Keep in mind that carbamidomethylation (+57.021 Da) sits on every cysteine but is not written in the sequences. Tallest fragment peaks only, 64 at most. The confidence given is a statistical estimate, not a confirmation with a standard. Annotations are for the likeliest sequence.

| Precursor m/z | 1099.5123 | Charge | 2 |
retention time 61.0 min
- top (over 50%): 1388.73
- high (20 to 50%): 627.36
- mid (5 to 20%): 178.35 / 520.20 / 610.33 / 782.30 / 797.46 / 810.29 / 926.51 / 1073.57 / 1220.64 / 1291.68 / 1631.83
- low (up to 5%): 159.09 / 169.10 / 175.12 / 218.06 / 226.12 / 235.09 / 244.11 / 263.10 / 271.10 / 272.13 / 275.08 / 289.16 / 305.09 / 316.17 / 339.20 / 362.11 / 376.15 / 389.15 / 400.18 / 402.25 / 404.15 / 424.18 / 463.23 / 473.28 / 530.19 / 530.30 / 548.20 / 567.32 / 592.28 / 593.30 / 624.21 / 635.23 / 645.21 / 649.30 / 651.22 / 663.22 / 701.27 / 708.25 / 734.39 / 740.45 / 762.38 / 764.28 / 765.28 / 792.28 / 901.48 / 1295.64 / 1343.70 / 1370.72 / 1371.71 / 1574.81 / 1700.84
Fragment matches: 175.12 [y1]; 289.16 [y2]; 402.25 [y3]; 473.28 [y4]; 530.30 [y5]; 627.36 [y6]; 740.45 [y7]; 797.46 [y8]; 926.51 [y9]; 1073.57 [y10]; 1220.64 [y11]; 1291.68 [y12]; 1388.73 [y13]; 1574.81 [y14]; 1631.83 [y15]; 263.10 [b2]; 624.21 [b6]; 810.29 [b7]; 272.13 [y2-NH3]; 610.33 [y6-NH3]; 1370.72 [y13-H2O]; 1371.71 [y13-NH3]; 389.15 [b4-H2O]; 792.28 [b7-H2O]; 782.30 [a7]; 169.10 [int. PA]; 218.06 [int. GC]; 226.12 [int. PGA]; 244.11 [int. GW]; 275.08 [int. GCG]; 305.09 [int. SGC]; 316.17 [int. PAF]; 339.20 [int. LPGA]; 362.11 [int. SGCG]; 463.23 [int. PAFF]; 592.28 [int. PAFFE]; 649.30 [int. PAFFEG]; 159.09 [immonium W]
Sequences that fit: {"FDSGCGWPAFFEGLPGAINR": 0.99}
Calculated mass: 2197.0051 Da | Matched intensity: 82% | Backbone bonds with an ion: 16 of 19 | Stretches of unproven order: F1-D2, S3-C5

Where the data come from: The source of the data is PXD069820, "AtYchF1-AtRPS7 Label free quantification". Taxon: Arabidopsis thaliana. The sample: material: whole seedlings; time: 11 days old. Proteins were subjected to digestion with trypsin. Measured on Orbitrap Fusion Lumos (HCD).